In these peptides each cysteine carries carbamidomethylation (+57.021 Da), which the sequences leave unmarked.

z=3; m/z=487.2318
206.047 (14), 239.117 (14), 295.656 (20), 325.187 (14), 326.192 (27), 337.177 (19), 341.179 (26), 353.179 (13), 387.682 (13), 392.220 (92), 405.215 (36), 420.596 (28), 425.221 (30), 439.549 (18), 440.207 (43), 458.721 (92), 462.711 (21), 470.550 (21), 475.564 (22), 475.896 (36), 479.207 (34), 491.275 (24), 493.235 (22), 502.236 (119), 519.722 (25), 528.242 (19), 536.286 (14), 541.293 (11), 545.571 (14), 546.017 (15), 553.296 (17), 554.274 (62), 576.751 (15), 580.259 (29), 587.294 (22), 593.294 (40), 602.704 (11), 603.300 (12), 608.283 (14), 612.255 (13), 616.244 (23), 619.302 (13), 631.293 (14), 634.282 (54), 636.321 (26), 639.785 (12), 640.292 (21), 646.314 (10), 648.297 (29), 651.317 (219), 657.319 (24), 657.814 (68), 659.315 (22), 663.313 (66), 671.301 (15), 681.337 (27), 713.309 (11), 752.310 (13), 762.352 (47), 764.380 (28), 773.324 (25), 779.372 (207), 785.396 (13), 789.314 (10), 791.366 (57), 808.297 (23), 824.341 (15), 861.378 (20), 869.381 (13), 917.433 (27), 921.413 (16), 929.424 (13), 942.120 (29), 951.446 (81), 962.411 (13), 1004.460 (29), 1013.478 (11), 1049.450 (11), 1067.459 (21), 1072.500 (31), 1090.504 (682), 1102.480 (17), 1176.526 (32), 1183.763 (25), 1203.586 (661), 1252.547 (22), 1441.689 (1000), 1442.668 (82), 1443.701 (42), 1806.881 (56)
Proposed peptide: QQLSSHQCVGSTK
Confidence in the match: 0.90
Modified residues: only the fixed ones
Calculated monoisotopic mass: 1458.6885 Da
Precursor error: -10.2 ppm
Intensity explained: 47%
Bond coverage: 7 of 12
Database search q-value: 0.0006
Order not shown by the fragments: C8-V9, G10-K13
Marked peaks: 239.117 (b2-H2O); 353.179 (b3-NH3); 392.220 (y4); 458.721 (y8^2); 493.235 (y9-H2O^2); 502.236 (y9^2); 593.294 (y11-H2O^2); 634.282 (y6-NH3); 648.297 (b12-H2O^2); 651.317 (y6); 657.319 (y12-H2O^2); 657.814 (y12-NH3^2); 681.337 (b6); 762.352 (y7-NH3); 779.372 (y7); 1072.500 (y10-H2O); 1090.504 (y10); 1203.586 (y11)

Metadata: Organism of origin: Phytophthora nicotianae. Sample details: material: zoospore flagella membrane fraction; time: zoospore stage; medium: V8 liquid medium, then 2% water agar for 7 days, zoospores released in water; extract: membrane-enriched (Mem-PER), SDS-PAGE gel band in-gel tryptic digest. Protease used: trypsin. Instrument of acquisition: timsTOF Pro.